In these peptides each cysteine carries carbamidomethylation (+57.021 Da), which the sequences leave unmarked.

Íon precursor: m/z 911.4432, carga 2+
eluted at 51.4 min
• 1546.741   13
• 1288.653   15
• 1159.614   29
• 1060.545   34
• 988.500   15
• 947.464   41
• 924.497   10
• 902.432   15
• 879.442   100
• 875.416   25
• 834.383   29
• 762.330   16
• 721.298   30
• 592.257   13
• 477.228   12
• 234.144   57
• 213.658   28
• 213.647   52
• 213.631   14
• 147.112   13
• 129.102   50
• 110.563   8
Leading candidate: KM(ox)EEEVLLLEDQN(deam)SK, probable, 95%
Elemental formula: C76H128N18O31S
Error: +0.3 ppm
Neutral mass: 1820.872 Da
Order not shown by the fragments: K1-M2, Q12-N13
Fragment annotation:
parent-64(2+) 879.442
y2 234.144
y1-18 129.102
y8 947.464
y9 1060.545
y6 721.298
y7 834.383
y10 1159.614
b7 875.416
b6 762.330
parent-18(2+) 902.432
b8 988.500
y11 1288.653
y13 1546.741
y1 147.112
y5 592.257
y4 477.228
b8-64 924.497

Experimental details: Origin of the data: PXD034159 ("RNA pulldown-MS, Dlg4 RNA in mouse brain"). Derived from Mus musculus. Sample conditions: material: brain lysate; extract: RNA pulldown eluate (biotin elution). Cleavage enzyme: trypsin. MS/MS acquired on Q Exactive HF.